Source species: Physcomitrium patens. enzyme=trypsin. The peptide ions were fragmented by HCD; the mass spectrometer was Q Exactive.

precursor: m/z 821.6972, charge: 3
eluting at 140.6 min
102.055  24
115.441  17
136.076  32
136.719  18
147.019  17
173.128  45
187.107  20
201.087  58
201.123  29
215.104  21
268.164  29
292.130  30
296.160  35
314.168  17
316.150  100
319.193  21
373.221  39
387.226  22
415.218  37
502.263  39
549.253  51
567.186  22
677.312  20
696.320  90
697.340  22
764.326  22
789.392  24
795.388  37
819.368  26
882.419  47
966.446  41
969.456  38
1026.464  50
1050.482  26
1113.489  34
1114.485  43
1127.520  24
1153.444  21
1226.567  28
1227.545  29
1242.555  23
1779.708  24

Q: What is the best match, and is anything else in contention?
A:
#1 EAIEYQVDGSEDTGSSVFDDATK	99%

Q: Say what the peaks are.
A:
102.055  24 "a1+"
115.441  17 "unknown"
136.076  32 "immonium Y"
136.719  18 "unknown"
147.019  17 "unknown"
173.128  45 "unknown"
187.107  20 "unknown"
201.087  58 "b2+"
201.123  29 "unknown"
215.104  21 "unknown"
268.164  29 "unknown"
292.130  30 "unknown"
296.160  35 "b3-H2O+"
314.168  17 "b3+"
316.150  100 "unknown"
319.193  21 "y3+"
373.221  39 "unknown"
387.226  22 "unknown"
415.218  37 "unknown"
502.263  39 "unknown"
549.253  51 "y5+"
567.186  22 "unknown"
677.312  20 "unknown"
696.320  90 "y6+"
697.340  22 "unknown"
764.326  22 "unknown"
789.392  24 "unknown"
795.388  37 "y7+"
819.368  26 "unknown"
882.419  47 "y8+"
966.446  41 "unknown"
969.456  38 "y9+"
1026.464  50 "y10+"
1050.482  26 "unknown"
1113.489  34 "unknown"
1114.485  43 "unknown"
1127.520  24 "y11+"
1153.444  21 "unknown"
1226.567  28 "unknown"
1227.545  29 "unknown"
1242.555  23 "y12+"
1779.708  24 "unknown"

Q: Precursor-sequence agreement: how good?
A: The calculated m/z equals 821.6942; accordingly, the error equals +3.6 ppm.